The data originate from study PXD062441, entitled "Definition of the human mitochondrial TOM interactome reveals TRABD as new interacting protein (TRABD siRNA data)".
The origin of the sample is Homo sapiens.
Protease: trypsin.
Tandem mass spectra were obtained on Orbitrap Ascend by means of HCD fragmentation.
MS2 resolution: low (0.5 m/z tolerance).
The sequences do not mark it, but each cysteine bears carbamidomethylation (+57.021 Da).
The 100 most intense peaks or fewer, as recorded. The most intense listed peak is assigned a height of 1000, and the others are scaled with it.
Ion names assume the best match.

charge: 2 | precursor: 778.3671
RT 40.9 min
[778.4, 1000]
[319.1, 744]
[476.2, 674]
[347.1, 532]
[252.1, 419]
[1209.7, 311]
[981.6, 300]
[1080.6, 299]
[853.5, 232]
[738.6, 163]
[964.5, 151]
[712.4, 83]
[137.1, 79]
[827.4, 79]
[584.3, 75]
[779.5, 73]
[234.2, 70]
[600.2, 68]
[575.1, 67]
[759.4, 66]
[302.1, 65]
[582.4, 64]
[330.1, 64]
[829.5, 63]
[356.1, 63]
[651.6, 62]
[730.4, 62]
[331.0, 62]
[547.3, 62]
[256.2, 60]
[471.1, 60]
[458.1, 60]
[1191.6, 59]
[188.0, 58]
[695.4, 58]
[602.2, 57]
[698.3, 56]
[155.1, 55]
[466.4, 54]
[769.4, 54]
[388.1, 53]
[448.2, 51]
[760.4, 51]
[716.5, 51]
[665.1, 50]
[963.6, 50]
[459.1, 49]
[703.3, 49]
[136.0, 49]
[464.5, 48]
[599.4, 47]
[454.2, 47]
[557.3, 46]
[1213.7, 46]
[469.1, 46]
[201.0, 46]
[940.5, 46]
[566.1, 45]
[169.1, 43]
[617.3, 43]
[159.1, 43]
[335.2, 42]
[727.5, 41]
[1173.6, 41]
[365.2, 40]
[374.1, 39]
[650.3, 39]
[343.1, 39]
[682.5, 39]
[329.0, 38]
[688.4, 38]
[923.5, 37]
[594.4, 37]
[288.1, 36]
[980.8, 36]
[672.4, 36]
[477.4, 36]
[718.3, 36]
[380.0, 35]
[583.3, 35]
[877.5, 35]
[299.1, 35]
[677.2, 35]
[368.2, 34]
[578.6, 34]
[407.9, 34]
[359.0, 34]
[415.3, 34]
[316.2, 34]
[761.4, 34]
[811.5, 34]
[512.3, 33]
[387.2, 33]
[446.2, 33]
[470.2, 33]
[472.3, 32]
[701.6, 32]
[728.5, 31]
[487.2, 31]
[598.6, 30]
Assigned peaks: [(319.1, "a2"), (476.2, "b3"), (347.1, "b2"), (252.1, "y2"), (1209.7, "y11"), (981.6, "y9"), (1080.6, "y10"), (853.5, "y8"), (738.6, "y7"), (964.5, "y9-17"), (137.1, "y1-18"), (234.2, "y2-18"), (651.6, "y6"), (547.3, "a4"), (458.1, "b3-18"), (155.1, "y1"), (466.4, "y4"), (448.2, "a3"), (963.6, "y9-18"), (703.3, "b5"), (557.3, "b4-18"), (159.1, "W immonium"), (365.2, "y3"), (594.4, "y5")]
Proposed peptide: CWEVQDSGQTIPK(+8.01) 99%
Calculated monoisotopic mass: 1554.7228 Da | Precursor error: -2.0 ppm | Matched intensity: 51% | Bond coverage: 11 of 12 | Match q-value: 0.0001 | From protein: mRNA export factor RAE1 (RAE1, P78406)